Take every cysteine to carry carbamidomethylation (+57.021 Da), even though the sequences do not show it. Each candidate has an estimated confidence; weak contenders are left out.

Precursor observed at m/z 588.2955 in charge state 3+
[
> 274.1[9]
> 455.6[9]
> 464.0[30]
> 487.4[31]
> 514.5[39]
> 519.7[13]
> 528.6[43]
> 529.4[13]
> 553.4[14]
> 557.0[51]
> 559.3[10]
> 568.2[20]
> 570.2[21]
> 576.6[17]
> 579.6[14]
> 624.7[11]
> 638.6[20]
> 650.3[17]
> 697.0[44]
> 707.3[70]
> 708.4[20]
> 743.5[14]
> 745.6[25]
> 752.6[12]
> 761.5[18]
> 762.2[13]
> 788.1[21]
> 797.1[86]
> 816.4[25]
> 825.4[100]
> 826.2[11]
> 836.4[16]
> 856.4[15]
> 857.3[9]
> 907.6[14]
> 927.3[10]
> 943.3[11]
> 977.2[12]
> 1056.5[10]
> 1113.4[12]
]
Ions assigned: y2 = 274.1 | y4 = 487.4 | y5 = 650.3 | y6 = 707.3 | y7 = 836.4 | y8 = 907.6 | y12^2 = 697.0 | y13^2 = 761.5 | y14^2 = 797.1 | y15^2 = 825.4 | b8 = 856.4 | b9 = 927.3 | b9^2 = 464.0 | b10 = 1056.5 | b10^2 = 528.6 | b11 = 1113.4 | b11^2 = 557.0 | b14^2 = 745.6 | y13-H2O^2 = 752.6 | y14-H2O^2 = 788.1 | y15-H2O^2 = 816.4 | b10-H2O^2 = 519.7 | y6+i = 708.4 | b8+i = 857.3
Ranking:
  LGAEERAEAEGYNVVR, very strong
Share of listed intensity explained: 74%
Bond coverage: 10 of 15
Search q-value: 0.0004
Measured neutral mass: 1761.865 Da
Residues whose order the peaks leave open: E5-E8, N13-V14, V15-R16

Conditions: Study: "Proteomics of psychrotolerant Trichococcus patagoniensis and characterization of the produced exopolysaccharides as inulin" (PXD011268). Sample origin: Trichococcus patagoniensis. The sample: strain: DSM 18806T; material: cells; treatment: growth at 30 °C; extract: French press lysate, in-gel tryptic digest; fraction: gel slice c. The protein sample was treated with trypsin for digestion. The fragmentation method was CID, and the measurements were made on LTQ Orbitrap. Low-resolution MS/MS; allow 0.5 m/z on fragment masses.